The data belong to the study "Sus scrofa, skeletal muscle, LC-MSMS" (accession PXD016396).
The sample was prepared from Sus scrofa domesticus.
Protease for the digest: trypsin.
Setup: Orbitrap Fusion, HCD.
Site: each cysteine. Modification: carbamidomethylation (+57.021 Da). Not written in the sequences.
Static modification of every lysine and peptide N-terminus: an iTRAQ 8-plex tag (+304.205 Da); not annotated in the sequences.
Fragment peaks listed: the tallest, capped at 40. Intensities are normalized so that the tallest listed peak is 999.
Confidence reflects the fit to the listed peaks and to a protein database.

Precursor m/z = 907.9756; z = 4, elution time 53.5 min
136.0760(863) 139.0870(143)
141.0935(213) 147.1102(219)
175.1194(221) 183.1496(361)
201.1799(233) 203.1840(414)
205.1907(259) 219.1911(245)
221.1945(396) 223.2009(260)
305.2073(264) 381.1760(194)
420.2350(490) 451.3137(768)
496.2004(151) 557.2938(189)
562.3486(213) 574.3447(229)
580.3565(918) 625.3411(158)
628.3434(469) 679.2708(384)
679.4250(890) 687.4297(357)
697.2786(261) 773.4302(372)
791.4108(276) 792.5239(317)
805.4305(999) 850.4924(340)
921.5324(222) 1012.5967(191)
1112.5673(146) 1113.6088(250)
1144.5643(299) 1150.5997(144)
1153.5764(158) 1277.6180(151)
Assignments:
451.31	y1+
580.36	y2+
679.43	y3+
792.52	y4+
1012.60	y6+
420.24	b1+
557.29	b2+
805.43	b8++
1153.58	b16++
562.35	y2-H2O+
1144.56	b16-H2O++
381.18	PPAD internal
496.20	PPADD internal
136.08	Y immonium
Candidate: DHM[Oxidation]TVSWKPPADDGGSPITGYLVEK
Match confidence: 90%
Not ruled out: none
Molecular formula: C141[13C]21H254N39[15N]3O49S
Theoretical neutral mass: 3627.9011 Da
Mass error: -7.7 ppm
Intensity explained: 49%